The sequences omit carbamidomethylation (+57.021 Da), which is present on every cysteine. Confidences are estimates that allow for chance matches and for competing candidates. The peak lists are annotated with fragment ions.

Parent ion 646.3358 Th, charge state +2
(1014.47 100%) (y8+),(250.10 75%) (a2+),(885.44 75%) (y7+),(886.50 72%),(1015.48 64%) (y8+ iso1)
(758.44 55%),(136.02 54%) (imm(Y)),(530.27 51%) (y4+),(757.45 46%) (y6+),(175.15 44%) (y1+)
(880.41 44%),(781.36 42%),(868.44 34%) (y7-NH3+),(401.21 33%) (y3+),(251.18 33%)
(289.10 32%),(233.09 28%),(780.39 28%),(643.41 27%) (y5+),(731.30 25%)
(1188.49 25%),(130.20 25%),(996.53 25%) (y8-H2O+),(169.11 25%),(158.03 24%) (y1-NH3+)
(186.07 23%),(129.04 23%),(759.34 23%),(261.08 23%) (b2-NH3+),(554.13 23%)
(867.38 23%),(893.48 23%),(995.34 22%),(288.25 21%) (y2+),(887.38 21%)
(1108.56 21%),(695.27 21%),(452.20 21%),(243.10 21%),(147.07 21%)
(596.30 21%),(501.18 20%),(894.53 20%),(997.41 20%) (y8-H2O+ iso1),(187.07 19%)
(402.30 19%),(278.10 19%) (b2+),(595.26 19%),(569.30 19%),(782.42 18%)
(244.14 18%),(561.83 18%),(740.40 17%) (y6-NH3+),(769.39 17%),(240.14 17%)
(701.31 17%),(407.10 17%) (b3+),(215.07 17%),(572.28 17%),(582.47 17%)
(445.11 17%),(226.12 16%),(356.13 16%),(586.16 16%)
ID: NYEQNLEIIR (firm, 99%)
PTMs: none; Molecular formula: C56H90N16O19; Calculated mass: 1290.6568 Da; Error: +0.2 ppm; Explained intensity: 42%; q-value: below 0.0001; Protein: Dihydropteroate synthase (Tery_1381, Q115Y6); Species: Trichodesmium erythraeum; Measured neutral mass: 1290.657 Da

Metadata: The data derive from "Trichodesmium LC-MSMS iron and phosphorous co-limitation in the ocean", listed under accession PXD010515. The sample comes from Trichodesmium erythraeum IMS101. Experimental condition: strain: IMS101. The digestion used trypsin. The measurements were made on Orbitrap Fusion. Fragment tolerance: 0.5 m/z.